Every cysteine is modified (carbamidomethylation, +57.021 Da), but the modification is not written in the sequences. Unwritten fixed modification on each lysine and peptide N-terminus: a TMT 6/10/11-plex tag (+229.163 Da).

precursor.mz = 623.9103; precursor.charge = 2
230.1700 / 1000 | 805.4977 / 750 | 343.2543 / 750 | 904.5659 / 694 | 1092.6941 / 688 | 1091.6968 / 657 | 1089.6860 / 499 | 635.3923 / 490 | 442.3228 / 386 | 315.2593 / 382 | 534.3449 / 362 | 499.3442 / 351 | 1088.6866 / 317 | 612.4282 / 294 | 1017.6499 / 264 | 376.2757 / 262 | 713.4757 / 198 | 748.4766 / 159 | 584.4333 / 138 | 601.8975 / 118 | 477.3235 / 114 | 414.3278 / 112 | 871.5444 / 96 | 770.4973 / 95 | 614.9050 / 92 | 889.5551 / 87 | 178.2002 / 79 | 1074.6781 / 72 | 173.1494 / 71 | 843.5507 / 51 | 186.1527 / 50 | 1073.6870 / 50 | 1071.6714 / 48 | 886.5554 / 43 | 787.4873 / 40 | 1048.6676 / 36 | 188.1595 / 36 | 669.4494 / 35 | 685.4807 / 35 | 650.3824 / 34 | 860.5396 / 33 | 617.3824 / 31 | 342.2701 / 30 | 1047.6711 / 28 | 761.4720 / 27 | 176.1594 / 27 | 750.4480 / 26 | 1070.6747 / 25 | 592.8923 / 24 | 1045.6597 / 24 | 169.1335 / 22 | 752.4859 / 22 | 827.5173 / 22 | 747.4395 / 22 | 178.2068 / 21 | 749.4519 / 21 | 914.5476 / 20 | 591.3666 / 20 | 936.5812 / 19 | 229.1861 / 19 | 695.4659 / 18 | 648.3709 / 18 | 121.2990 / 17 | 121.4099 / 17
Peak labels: whole tag (230.1700), y6 (805.4977), b1 (343.2543), y7 (904.5659), y4 (635.3923), b2 (442.3228), a1 (315.2593), y3 (534.3449), b3 (499.3442), b4 (612.4282), y1 (376.2757), b5 (713.4757), y5 (748.4766), a4 (584.4333), y2 (477.3235), a2 (414.3278), b7 (871.5444), b6 (770.4973), precursor-H2O²⁺ (614.9050), a7 (843.5507), y7-H2O (886.5554), y6-H2O (787.4873), a5 (685.4807), y4-H2O (617.3824), b6-H2O (752.4859), b5-H2O (695.4659)
Call: LVGLTGTK - firm, 99%
Error: -0.1 ppm | Matched intensity: 66% | Bonds covered: 7 of 7 | Protein's organism: Mus musculus | Precursor neutral mass: 1245.806 Da | Order not shown by the fragments: none

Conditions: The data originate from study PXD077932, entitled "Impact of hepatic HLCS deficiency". Species sampled: Mus musculus. The sample: run type: fraction series; material: liver; genotype: Hlcs floxed; time: 24 h fasted; tmt mix: eGFP-injected control and iCre-injected Hlcs liver knockout; fraction: 24. enzyme=trypsin. MS/MS on Orbitrap Fusion Lumos, fragmentation by HCD.